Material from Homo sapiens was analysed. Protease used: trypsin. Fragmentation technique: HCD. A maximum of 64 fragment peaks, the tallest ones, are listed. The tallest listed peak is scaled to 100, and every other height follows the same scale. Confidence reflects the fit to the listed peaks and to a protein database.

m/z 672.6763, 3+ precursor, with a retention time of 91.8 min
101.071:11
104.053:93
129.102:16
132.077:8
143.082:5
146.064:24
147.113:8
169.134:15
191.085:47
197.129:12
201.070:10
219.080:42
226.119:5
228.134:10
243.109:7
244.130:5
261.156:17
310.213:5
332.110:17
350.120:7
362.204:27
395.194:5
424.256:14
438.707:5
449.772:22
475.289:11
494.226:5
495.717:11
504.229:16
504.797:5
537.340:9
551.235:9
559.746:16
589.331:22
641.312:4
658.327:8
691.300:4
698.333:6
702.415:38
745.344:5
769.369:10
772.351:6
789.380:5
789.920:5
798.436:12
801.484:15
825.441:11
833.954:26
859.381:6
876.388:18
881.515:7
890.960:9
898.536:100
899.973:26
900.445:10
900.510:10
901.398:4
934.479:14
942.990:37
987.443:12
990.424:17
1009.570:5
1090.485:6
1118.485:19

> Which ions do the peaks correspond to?
mz,ion
147.11,y1+ +K
261.16,y2+ +N
362.20,y3+ +T
475.29,y4+ +I
589.33,y5+ +N
702.42,y6+ +L
801.48,y7+ +V
898.54,y8+ +P
449.77,y8++
798.44,y14++
833.95,y15++ +A
942.99,y17++ +SM
219.08,b2+ +MS
350.12,b3+ +M
691.30,b6+ +ANR
876.39,b8+ +GQ
990.42,b9+ +N
495.72,b9++
1118.49,b10+ +Q
559.75,b10++
129.10,y1-H2O+
244.13,y2-NH3+
881.52,y8-NH3+
1009.57,y9-NH3+
504.80,y9-H2O++
789.92,y14-NH3++
825.44,y15-NH3++
890.96,y16-NH3++
934.48,y17-NH3++
201.07,b2-H2O+
332.11,b3-H2O+
551.24,b10-NH3++
191.09,a2+
1090.49,a10+
169.13,PV-CO internal
197.13,PV internal
226.12,QP internal
228.13,LN internal
243.11,QN internal
310.21,PVL internal
424.26,PVLN internal
537.34,PVLNI internal
101.07,immonium Q
104.05,immonium M

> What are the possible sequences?
MSMANRGQNQPVLNITNK
Posterior probability: 99%

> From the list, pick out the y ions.
y1, y2, y3, y4, y5, y6, y7, y8, y14, y15 and y17.

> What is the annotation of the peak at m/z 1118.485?
Assignment for m/z 1118.485: b10+, i.e. the first 10 residues (MSMANRGQNQ), charge 1+.